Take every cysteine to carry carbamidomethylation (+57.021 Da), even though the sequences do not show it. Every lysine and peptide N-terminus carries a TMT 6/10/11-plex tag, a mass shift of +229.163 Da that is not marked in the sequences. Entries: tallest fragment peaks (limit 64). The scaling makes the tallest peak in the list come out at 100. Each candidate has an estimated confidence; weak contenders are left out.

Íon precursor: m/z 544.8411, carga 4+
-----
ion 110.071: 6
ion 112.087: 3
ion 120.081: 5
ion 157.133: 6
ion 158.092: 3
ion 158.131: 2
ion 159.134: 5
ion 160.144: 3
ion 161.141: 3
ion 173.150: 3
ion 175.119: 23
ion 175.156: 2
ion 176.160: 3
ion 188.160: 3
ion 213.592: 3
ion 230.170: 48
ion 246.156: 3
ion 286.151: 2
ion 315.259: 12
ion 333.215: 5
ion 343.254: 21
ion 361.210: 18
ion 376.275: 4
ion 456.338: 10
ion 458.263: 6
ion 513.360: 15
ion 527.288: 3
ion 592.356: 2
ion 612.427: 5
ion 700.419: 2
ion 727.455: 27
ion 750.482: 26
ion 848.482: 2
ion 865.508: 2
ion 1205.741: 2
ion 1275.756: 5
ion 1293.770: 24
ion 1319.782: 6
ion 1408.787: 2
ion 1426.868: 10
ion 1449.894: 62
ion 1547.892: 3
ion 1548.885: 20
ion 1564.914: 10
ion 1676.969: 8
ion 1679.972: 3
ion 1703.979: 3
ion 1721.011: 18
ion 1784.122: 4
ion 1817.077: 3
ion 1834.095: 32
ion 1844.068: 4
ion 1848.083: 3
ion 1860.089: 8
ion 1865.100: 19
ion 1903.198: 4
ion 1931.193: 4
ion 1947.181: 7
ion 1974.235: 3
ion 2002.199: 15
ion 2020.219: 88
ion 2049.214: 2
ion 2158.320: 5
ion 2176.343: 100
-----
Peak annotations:
- y1+, 175.119
- y2+, 246.156
- y4+, 750.482
- y5+, 865.508
- y8+, 1449.894
- y9+, 1564.914
- y11+, 1721.011
- y12+, 1834.095
- b1+, 343.254
- b2+, 456.338
- b3+, 513.360
- b4+, 612.427
- b5+, 727.455
- b9+, 1426.868
- b10+, 1784.122
- b11+, 1931.193
- y1-NH3+, 158.092
- y5-NH3+, 848.482
- y6-NH3+, 1205.741
- y7-NH3+, 1319.782
- y9-NH3+, 1547.892
- y11-NH3+, 1703.979
- y12-NH3+, 1817.077
- a1+, 315.259
- a11+, 1903.198
- precursor+, 2176.343
- internal-DINK, 700.419
- immonium R-NH3, 112.087
- immonium F, 120.081
- intact tag, 230.170
Peptide call: IIGVDINKDKFAR
ID confidence: high
PTMs: only the fixed ones
Molecular formula: C91[13C]12H173N22[15N]3O25
Precursor error: +0.2 ppm
Explained intensity: 61%
Bond coverage: 10 of 12
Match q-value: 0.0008
From protein: Alcohol dehydrogenase class-3 (ADH5, P11766)
Neutral mass: 2175.335 Da
Order taken from the database: I6-K8

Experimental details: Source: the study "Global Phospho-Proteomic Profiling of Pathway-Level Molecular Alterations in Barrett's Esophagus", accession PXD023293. The specimen is from Homo sapiens. Recorded for this sample: material: esophageal biopsy; multiplexed: Barrett's esophagus, paired adjacent normal and non-Barrett's control biopsies. The protein sample was treated with trypsin for digestion. Data acquired on Q Exactive HF-X. Fragments with a clear isotope pattern were recalculated as singly charged ions.